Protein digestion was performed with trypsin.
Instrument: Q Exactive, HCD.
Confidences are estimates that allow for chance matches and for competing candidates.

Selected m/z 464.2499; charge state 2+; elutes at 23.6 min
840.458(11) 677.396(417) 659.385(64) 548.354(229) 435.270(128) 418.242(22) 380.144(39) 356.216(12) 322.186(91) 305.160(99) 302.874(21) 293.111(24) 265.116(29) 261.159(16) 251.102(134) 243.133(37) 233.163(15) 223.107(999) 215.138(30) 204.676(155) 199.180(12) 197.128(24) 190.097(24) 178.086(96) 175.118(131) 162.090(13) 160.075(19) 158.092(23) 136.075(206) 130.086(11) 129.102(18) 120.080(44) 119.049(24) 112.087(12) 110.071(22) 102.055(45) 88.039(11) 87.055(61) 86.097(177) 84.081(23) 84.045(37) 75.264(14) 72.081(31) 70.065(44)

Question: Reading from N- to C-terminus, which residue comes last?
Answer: Arginine, symbol R.

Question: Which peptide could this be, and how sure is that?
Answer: SYEIIFR (secure)

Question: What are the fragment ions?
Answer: 223.107 a2 | 677.396 y5 | 548.354 y4 | 136.075 Y immonium | 86.097 L/I immonium | 251.102 b2 | 175.118 y1 | 435.270 y3 | 305.160 y2-NH3 | 322.186 y2 | 659.385 y5-H2O | 102.055 E immonium | 120.080 F immonium | 380.144 b3 | 84.045 E-H2O immonium | 243.133 internal EI | 215.138 internal EI-CO | 265.116 internal YE-CO | 293.111 internal YE | 158.092 y1-NH3 | 418.242 y3-NH3 | 261.159 internal IF | 233.163 internal IF-CO | 112.087 R-NH3 immonium | 356.216 internal EII | 840.458 y6

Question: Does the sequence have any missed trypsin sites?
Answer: It has none.